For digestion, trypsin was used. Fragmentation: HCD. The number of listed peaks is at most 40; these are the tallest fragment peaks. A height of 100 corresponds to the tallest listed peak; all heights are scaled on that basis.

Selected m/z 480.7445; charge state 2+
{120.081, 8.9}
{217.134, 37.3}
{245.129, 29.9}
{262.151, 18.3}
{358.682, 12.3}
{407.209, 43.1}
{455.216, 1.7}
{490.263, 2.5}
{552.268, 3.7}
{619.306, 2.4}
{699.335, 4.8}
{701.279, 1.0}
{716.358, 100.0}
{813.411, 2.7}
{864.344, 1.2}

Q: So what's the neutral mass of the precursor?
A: 959.474 Da = 2 × (m/z − 1.00728).

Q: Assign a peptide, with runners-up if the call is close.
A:
1) FPPELDSR (99%)

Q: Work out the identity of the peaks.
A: y6 716.36, y7²⁺ 407.21, a2 217.13, b2 245.13, y2 262.15, y6²⁺ 358.68, immonium F 120.08, b6 699.34, int PPELD 552.27, y7 813.41, y4 490.26, y5 619.31, int PELD 455.22

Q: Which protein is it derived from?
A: Golgin subfamily A member 7B (GOLGA7B, Q2TAP0), residues 39 to 46.

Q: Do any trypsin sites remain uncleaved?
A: Zero.